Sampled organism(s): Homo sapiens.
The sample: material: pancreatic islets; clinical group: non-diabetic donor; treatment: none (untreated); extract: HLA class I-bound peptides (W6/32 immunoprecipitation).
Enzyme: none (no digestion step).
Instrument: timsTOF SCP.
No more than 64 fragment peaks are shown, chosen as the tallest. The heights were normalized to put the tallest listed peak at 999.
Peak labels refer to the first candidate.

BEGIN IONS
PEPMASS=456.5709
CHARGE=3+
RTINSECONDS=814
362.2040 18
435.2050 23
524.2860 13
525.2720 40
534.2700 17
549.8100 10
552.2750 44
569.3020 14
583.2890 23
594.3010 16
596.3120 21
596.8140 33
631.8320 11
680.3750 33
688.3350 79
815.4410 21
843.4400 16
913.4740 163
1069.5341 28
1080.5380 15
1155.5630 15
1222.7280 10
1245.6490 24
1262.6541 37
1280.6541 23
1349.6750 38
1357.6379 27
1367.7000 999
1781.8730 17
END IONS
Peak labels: 362.2040 is y(4), 525.2720 is y(5), 688.3350 is y(6), 552.2750 is b(5), 680.3750 is b(6), 843.4400 is b(7), 596.3120 is b(10) 2+, 1262.6541 is b(11), 631.8320 is b(11) 2+, 435.2050 is b(4)-H2O, 534.2700 is b(5)-H2O, 524.2860 is a(5), 815.4410 is a(7), 1367.7000 is precursor
Candidate: HDVTVKYYGKAS (confident)
Modified residues: none | Monoisotopic mass: 1366.6881 Da | Mass error: +2.0 ppm | Intensity explained: 75% | Bonds covered: 6 of 11 | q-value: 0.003 | Source protein: Xaa-Arg dipeptidase (PM20D2, Q8IYS1) | Taxon: Homo sapiens | Order not fixed by the main ion series: H1-V5, G9-K10